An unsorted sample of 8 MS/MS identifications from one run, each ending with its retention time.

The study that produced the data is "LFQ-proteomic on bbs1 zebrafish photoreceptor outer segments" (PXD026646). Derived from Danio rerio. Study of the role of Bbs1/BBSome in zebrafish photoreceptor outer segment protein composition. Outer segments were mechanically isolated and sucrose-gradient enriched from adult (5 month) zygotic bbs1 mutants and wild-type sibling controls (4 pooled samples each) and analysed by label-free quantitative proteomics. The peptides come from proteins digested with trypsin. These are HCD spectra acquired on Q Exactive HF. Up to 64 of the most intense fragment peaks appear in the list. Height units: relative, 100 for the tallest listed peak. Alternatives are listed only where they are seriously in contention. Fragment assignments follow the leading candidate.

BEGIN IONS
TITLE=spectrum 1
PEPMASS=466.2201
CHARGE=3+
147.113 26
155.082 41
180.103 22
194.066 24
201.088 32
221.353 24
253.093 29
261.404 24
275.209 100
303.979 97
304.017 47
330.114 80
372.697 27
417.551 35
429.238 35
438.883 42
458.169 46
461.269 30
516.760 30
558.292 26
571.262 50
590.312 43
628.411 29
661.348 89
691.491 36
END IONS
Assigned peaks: y1 +K at 147.113, y2 +K at 275.209, y4 +AD at 461.269, y5 +E at 590.312, y6 +A at 661.348, b2 +EA at 201.088, y9-17^2 at 516.760, b3-18 at 330.114, b4-18 at 458.169, b5-18 at 571.262
First choice: EAM[+15.9949]QLM[+15.9949]AEADKK
Match confidence: firm
RT: 18.6 min

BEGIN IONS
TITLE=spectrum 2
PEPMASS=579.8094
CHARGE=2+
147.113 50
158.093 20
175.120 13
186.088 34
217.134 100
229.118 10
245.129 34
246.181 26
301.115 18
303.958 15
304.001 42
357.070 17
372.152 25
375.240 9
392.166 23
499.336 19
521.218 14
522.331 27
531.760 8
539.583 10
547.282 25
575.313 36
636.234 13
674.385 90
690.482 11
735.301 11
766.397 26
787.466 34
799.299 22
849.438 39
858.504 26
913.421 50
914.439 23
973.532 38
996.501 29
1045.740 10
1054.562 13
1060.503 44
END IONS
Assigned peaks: y1 +R at 175.120, y3 +VT at 375.240, y5 +AE at 575.313, y6 +V at 674.385, y7 +I at 787.466, y8 +A at 858.504, y9 +D at 973.532, b2 +NA at 186.088, b3 +D at 301.115, b4 +A at 372.152, a2 at 158.093
First choice: NADAIVAEVTR
Match confidence: firm
RT: 56.4 min

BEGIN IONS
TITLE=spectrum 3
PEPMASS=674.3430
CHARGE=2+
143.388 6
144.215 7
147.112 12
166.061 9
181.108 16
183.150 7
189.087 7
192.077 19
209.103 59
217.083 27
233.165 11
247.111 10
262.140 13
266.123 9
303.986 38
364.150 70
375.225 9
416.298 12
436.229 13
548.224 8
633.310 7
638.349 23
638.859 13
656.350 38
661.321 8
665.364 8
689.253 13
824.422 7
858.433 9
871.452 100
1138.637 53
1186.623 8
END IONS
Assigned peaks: y1 +K at 147.112, y5 at 548.224, y6 +L at 661.321, y8 +PL at 871.452, y8^2 at 436.229, b2 +TD at 217.083, b3 +F at 364.150, a2 at 189.087
First choice: TDFIPLLDNDGK
Match confidence: firm
RT: 87.3 min

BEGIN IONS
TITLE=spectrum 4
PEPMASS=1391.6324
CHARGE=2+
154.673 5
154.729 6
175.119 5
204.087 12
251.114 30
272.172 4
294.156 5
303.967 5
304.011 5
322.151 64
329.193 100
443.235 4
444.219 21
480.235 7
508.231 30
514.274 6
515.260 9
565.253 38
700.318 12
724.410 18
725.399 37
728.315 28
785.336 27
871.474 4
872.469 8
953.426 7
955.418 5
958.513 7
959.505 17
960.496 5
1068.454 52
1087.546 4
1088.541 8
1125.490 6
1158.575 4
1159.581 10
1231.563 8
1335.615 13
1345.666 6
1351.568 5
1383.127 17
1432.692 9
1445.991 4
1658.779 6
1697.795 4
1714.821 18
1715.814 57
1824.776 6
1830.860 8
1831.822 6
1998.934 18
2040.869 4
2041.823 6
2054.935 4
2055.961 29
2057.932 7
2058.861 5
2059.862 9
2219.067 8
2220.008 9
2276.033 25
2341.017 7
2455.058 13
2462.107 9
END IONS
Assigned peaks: y1 +R at 175.119, y2 +P at 272.172, y3 +G at 329.193, y4 +N at 443.235, y5 +A at 514.274, y7 +PI at 724.410, y8 +F at 871.474, y9 +S at 958.513, y10 +E at 1087.546, y16 at 1714.821, b2 +[+42.0106]-AH at 251.114, b3 +A at 322.151, b4 +W at 508.231, b5 +G at 565.253, b6 +Y at 728.315, b7 +G at 785.336, b9 +PA at 953.426, b10 +D at 1068.454, b13 +GPE at 1351.568, b17 at 1824.776, b19 +SF at 2058.861, y16-17 at 1697.795, b19-18 at 2040.869, a3 at 294.156, a4 at 480.235, a6 at 700.318, precursor-17^2 at 1383.127, b19 isotope at 2059.862
First choice: [+42.0106]-AHAWGYGPADGPESWAESFPIANGPR
Match confidence: firm
RT: 98.0 min

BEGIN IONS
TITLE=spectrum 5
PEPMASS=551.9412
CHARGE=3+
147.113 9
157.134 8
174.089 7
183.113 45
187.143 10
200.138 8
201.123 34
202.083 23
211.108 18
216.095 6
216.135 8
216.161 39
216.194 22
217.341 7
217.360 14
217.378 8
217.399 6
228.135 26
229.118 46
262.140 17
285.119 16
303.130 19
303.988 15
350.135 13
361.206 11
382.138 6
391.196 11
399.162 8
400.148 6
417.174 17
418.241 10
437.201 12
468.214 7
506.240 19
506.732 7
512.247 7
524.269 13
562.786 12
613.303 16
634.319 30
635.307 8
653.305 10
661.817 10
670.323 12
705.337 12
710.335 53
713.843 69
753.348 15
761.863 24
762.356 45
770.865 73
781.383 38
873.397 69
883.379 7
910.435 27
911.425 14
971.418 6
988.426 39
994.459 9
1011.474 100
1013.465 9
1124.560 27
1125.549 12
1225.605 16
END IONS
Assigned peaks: y1 +K at 147.113, y2 +D at 262.140, y3 +R at 418.241, y5 +SE at 634.319, y6 +F at 781.383, y6^2 at 391.196, y7 +E at 910.435, y8 +T at 1011.474, y8^2 at 506.240, y9 +I at 1124.560, y9^2 at 562.786, y10 +T at 1225.605, y10^2 at 613.303, y11^2 +N at 670.323, y12^2 +S at 713.843, y13^2 +N at 770.865, b2 +IN at 228.135, y11-17^2 at 661.817, y12-17^2 at 705.337, y13-18^2 at 761.863, y13-17^2 at 762.356, b2-17 at 211.108, b5-18 at 512.247, a2 at 200.138, internal NS-28 at 174.089, internal NS at 202.083, internal SNT-18 at 285.119, internal SNT at 303.130, internal NSNT at 417.174
First choice: INSNTITEFSERDK
Match confidence: firm
RT: 45.5 min

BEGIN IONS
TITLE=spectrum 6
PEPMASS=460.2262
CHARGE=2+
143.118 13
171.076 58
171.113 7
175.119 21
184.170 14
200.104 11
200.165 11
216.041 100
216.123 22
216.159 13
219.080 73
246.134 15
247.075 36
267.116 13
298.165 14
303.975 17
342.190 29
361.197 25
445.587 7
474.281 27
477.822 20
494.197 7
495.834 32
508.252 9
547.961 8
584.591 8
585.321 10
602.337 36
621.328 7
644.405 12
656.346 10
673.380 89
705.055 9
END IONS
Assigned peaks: y1 +R at 175.119, y2 +W at 361.197, y3 +I at 474.281, y4 +Q at 602.337, y5 +A at 673.380, b2 +DM at 247.075, y4-17 at 585.321, y5-17 at 656.346, a2 at 219.080, internal AQ at 200.104
First choice: DMAQIWR
Match confidence: firm
RT: 60.6 min

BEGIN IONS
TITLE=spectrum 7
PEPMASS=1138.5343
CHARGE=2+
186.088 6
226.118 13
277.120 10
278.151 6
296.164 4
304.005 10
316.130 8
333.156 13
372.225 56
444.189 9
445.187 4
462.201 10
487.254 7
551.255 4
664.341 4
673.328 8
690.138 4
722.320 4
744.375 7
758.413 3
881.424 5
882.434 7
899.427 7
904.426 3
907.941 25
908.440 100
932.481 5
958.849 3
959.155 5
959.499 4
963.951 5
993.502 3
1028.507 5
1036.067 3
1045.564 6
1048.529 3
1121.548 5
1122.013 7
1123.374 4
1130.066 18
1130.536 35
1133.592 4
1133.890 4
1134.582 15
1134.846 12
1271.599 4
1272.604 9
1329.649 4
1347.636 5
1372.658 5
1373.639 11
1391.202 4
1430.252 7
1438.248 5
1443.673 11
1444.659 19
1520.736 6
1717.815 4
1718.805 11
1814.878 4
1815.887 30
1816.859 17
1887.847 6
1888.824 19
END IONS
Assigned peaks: y3 +PQK at 372.225, y4 +D at 487.254, y5 +W at 673.328, y6 +A at 744.375, y7 +H at 881.424, y8 +F at 1028.507, y10 +GW at 1271.599, y11 +T at 1372.658, y14 +PTF at 1717.815, y15 +P at 1814.878, y15^2 at 907.941, b2 +QG at 186.088, b3 +F at 333.156, b4 +E at 462.201, b8 at 904.426, y15-17^2 at 899.427, y16-17^2 at 963.951, b3-17 at 316.130, b4-18 at 444.189, b16-17 at 1887.847, internal PPT-18 at 278.151, internal PPT at 296.164
First choice: QGFEPPTFTGWFHAWDPQK
Match confidence: firm
RT: 99.1 min

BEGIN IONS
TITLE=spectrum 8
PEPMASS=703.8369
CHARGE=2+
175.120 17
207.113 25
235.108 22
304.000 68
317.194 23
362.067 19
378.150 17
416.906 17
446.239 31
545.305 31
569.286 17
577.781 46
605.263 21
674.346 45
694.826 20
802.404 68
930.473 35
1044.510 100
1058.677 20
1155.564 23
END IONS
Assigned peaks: y1 +R at 175.120, y3 +AA at 317.194, y4 +E at 446.239, y5 +V at 545.305, y6 +E at 674.346, y7 +Q at 802.404, y8 +Q at 930.473, y9 +N at 1044.510, b2 +YA at 235.108, b5 +QNQ at 605.263, y10-18^2 at 577.781, a2 at 207.113, precursor-18^2 at 694.826
First choice: YAQNQQEVEAAR
Match confidence: firm
RT: 21.5 min